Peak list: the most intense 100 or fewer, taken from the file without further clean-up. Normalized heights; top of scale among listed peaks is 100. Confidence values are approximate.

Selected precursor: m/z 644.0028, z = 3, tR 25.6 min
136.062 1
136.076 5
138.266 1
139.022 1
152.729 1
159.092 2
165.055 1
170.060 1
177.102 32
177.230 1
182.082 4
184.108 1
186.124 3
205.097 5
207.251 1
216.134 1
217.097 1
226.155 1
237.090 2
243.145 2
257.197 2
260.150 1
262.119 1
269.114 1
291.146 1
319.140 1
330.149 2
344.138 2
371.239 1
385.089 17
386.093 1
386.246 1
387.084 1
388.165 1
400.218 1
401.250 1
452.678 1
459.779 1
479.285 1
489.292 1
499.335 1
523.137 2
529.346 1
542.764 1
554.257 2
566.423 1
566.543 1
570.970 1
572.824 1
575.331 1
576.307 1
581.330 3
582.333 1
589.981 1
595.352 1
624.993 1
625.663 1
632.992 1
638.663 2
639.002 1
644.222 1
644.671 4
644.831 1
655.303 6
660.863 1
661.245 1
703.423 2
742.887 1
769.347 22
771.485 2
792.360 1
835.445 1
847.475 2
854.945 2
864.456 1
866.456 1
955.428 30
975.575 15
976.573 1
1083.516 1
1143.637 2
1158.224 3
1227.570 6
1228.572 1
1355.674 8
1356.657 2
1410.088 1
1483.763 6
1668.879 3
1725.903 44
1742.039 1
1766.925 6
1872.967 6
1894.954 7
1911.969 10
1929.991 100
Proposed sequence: GFGGKKKGSKWNTRESY (near certain)
Mods: none | Precursor mass error: +0.5 ppm | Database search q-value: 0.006 | Organism: Homo sapiens | Neutral mass: 1928.987 Da | Order not fixed by the main ion series: G8-S9, R14-E15
Matched peaks:
- 182.082: y1
- 269.114: y2
- 554.257: y4
- 655.303: y5
- 769.347: y6
- 955.428: y7
- 1083.516: y8
- 1227.570: y10
- 1355.674: y11
- 1483.763: y12
- 1668.879: y14
- 1725.903: y15
- 1872.967: y16
- 624.993: y16(3+)
- 205.097: b2
- 262.119: b3
- 319.140: b4
- 575.331: b6
- 703.423: b7
- 847.475: b9
- 975.575: b10
- 581.330: b11(2+)
- 854.945: y15-NH3(2+)
- 479.285: b10-H2O(2+)
- 1143.637: b11-H2O
- 572.824: b11-NH3(2+)
- 866.456: b16-NH3(2+)
- 177.102: a2
- 291.146: a4
- 1929.991: parent
- 186.124: int GK
- 216.134: int SK
- 243.145: int GGK
- 257.197: int KK
- 371.239: int GGKK
- 401.250: int KKGS
- 136.076: imm(Y)
- 159.092: imm(W)
- 976.573: b10+i
- 1228.572: y10+i

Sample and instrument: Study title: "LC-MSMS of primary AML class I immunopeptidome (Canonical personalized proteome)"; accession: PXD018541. The sample under study is from Homo sapiens. Experimental condition: material: leukemic blasts; clinical group: acute myeloid leukemia; extract: MHC class I peptides. The peptides were measured without protease digestion. The mass spectrometer used for acquisition was Q Exactive HF.